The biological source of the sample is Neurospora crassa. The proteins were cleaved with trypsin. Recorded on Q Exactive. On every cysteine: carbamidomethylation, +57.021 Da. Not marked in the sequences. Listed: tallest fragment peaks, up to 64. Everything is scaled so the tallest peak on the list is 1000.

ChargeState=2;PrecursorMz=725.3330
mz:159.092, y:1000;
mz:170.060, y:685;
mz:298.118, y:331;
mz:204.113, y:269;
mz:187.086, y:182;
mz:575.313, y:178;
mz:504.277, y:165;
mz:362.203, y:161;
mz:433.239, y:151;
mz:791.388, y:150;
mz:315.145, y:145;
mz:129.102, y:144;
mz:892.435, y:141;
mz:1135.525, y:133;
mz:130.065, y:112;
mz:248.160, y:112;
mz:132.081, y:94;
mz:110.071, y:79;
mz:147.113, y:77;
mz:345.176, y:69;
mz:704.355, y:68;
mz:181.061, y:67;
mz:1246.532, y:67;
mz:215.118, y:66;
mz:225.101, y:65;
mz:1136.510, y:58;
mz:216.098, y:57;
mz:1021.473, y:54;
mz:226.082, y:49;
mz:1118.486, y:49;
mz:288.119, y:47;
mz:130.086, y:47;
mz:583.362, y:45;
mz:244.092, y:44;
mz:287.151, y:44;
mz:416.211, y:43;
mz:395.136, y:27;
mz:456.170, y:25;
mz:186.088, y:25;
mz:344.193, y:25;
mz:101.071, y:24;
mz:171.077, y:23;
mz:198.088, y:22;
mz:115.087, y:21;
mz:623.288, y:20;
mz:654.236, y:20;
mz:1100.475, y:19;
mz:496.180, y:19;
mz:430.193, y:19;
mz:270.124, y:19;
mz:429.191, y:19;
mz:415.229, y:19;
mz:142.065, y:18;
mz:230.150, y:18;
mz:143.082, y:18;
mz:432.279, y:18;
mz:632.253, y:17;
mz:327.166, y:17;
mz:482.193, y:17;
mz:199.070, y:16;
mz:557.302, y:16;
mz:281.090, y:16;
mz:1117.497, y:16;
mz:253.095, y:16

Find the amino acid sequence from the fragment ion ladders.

The precursor's neutral mass is 1448.651 Da, given m/z 725.3330 and charge 2+.

Start at 19.018 (water plus a proton) and follow the y series from the C-terminus:
y1 147.113: +128.095 = K
y2 248.160: +101.047 = T
y3 362.203: +114.043 = N
y4 433.239: +71.036 = A
y5 504.277: +71.038 = A
y6 575.313: +71.036 = A
y7 704.355: +129.042 = E
y8 791.388: +87.033 = S
y9 892.435: +101.047 = T
y10 1021.473: +129.038 = E
y11 1135.525: +114.052 = N
From the last y ion up to MH+: 314.13 = a mass that would fit Q + W

b series, N-terminal end first, starting from the mass of a proton (1.007):
b2 315.145: +314.138 = a mass that would fit Q + W
b3 429.191: +114.046 = N

Together the steps give <314.138>NETSEAAANTK, with each open stretch written as its mass.

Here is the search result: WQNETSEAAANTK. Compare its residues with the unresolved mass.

WQ weighs 314.138, for the gap of 314.138.
The peptide's calculated mass is 1448.653 Da.

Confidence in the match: near certain
What each peak is: 147.11 = y1, 248.16 = y2, 362.20 = y3, 433.24 = y4, 504.28 = y5, 575.31 = y6, 704.36 = y7, 791.39 = y8, 892.44 = y9, 1021.47 = y10, 1135.53 = y11, 315.15 = b2, 429.19 = b3, 129.10 = y1-H2O, 130.09 = y1-NH3, 230.15 = y2-H2O, 344.19 = y3-H2O, 345.18 = y3-NH3, 415.23 = y4-H2O, 416.21 = y4-NH3, 557.30 = y6-H2O, 1118.49 = y11-NH3, 623.29 = y12-H2O++, 298.12 = b2-NH3, 287.15 = a2, 115.09 = int. AA-CO, 143.08 = int. AA, 186.09 = int. AN, 198.09 = int. NT-H2O, 216.10 = int. NT, 226.08 = int. NE-H2O, 244.09 = int. NE, 288.12 = int. SEA, 101.07 = immonium Q, 159.09 = immonium W